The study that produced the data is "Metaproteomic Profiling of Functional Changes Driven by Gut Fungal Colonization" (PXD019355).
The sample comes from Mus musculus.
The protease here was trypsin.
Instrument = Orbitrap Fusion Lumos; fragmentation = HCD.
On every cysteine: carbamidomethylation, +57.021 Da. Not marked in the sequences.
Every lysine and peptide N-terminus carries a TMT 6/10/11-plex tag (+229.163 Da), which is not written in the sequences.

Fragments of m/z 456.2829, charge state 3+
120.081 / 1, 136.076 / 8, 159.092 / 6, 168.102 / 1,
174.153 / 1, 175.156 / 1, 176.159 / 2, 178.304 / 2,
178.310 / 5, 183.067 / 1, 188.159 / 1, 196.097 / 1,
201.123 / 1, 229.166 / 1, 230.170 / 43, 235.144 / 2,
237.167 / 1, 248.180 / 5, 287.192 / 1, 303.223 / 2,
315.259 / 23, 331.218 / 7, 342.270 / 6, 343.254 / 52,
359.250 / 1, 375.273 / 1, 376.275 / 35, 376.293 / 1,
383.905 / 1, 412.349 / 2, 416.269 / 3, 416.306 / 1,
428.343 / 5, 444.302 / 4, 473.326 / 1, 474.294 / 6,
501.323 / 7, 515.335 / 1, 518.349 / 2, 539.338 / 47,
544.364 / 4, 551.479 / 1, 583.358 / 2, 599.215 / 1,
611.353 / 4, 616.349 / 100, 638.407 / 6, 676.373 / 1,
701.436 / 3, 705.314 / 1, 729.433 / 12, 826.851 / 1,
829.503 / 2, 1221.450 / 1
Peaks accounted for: 376.275 -> y1 | 539.338 -> y2 | 638.407 -> y3 | 331.218 -> b1 | 444.302 -> b2 | 501.323 -> b3 | 616.349 -> b4 | 729.433 -> b5 | 359.250 -> y1-NH3 | 303.223 -> a1 | 416.306 -> a2 | 473.326 -> a3 | 701.436 -> a5 | 136.076 -> Y immonium | 230.170 -> tag ion
Leading candidate: TLGDIVYK
Match confidence: secure
PTMs: only the fixed ones | Chemical formula: C58[13C]8H109N11[15N]2O17 | Calculated monoisotopic mass: 1365.8273 Da | Error: -0.3 ppm | From protein: Fatty acid-binding protein, liver (Fabp1, P12710) | Residues: 114-121 | Organism: Mus musculus | Specificity: one end was not made by the enzyme